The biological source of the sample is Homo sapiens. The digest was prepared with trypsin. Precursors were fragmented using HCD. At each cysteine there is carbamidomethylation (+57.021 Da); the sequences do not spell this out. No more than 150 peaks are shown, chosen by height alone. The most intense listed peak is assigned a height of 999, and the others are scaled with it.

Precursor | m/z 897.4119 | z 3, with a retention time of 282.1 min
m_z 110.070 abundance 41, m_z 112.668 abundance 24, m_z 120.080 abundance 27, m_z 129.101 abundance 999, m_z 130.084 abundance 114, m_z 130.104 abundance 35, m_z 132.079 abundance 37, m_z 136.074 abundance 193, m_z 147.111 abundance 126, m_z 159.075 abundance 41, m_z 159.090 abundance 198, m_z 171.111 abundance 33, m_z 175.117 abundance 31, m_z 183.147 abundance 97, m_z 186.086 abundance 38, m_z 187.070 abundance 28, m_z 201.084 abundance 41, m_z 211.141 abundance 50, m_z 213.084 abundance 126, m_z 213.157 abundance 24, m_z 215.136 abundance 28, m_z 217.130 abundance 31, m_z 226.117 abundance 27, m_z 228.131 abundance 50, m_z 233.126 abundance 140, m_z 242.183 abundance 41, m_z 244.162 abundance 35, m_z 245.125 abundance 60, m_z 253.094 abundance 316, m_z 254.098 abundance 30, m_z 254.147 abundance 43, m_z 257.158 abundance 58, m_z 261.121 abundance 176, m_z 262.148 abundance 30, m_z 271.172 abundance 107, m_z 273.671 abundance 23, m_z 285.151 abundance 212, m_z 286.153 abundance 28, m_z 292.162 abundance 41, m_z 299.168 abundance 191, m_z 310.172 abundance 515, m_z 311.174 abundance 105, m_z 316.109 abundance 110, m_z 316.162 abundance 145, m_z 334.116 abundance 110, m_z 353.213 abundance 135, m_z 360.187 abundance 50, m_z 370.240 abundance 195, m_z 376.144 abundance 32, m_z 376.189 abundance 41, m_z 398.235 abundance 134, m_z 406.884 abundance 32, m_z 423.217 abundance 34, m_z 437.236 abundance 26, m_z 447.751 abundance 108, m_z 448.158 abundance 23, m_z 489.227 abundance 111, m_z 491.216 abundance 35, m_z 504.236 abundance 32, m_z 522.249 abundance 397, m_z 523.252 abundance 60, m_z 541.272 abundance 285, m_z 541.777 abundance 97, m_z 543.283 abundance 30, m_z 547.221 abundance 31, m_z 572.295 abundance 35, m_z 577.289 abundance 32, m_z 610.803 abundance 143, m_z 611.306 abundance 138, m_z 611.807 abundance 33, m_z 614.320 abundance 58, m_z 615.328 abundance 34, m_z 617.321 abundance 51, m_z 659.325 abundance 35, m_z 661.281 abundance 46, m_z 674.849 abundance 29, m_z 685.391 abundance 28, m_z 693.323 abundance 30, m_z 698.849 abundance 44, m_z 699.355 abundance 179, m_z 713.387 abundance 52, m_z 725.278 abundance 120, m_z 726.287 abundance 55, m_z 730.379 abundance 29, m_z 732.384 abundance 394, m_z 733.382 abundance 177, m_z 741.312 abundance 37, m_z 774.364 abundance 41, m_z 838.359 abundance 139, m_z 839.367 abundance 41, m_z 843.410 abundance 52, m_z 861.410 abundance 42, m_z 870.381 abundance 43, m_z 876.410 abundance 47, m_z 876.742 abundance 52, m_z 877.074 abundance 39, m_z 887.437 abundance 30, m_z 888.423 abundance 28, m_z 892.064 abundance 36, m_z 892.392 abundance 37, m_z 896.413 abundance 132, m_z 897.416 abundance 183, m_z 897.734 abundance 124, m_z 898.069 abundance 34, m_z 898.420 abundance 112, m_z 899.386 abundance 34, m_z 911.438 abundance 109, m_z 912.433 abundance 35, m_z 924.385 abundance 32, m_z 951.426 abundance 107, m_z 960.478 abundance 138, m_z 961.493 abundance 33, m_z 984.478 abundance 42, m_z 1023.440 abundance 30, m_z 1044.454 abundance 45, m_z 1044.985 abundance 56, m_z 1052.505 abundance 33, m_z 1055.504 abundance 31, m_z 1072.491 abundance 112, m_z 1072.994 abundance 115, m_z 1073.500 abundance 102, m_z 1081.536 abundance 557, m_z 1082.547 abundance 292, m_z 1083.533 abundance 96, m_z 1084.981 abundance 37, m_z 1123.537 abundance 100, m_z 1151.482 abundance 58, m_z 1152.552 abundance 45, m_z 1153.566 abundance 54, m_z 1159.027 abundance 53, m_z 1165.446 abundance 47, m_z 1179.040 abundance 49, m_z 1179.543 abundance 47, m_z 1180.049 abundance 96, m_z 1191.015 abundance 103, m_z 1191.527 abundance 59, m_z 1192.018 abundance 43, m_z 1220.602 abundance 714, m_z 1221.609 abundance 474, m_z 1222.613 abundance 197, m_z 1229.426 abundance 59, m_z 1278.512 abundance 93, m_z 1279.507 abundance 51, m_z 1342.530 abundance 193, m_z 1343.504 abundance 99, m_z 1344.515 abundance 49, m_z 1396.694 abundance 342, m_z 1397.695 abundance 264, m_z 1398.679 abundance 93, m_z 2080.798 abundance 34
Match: WM(ox)NVGHEDDELKPYVEPLPDYK
Reliability: fairly high, 90%
Other contenders: none
Chemical formula: C122H176N28O39S | Precursor error: -8.6 ppm | Order not fixed by the main ion series: W1-M2, G5-H6, E7-E10, V15-E16, P17-L18, P19-D20
Fragment annotation:
147.111 y(1)
310.172 y(2)
522.249 y(4)
732.384 y(6)
960.478 y(8)
1123.537 y(9)
1220.602 y(10)
610.803 y(10)(2+)
674.849 y(11)(2+)
1072.491 y(18)(2+)
1179.040 y(20)(2+)
334.116 b(2)
448.158 b(3)
547.221 b(4)
741.312 b(6)
1229.426 b(10)
1342.530 b(11)
1084.981 b(18)(2+)
1191.015 b(20)(2+)
129.101 y(1)-18
130.084 y(1)-17
292.162 y(2)-18
504.236 y(4)-18
617.321 y(5)-18
843.410 y(7)-18
316.109 b(2)-18
1165.446 b(10)-64
360.187 int. PYV
376.144 int. PDY
423.217 int. PLPD
437.236 int. EPLP
489.227 int. PYVE
110.070 imm. H
136.074 imm. Y
159.090 imm. W
130.104 y(1)-18 isotope
311.174 y(2) isotope
523.252 y(4) isotope
611.306 y(10)(2+) isotope
611.807 y(10)(2+) 2nd isotope
733.382 y(6) isotope
1072.994 y(18)(2+) isotope
1073.500 y(18)(2+) 2nd isotope
1179.543 y(20)(2+) isotope
1180.049 y(20)(2+) 2nd isotope
1221.609 y(10) isotope
1222.613 y(10) 2nd isotope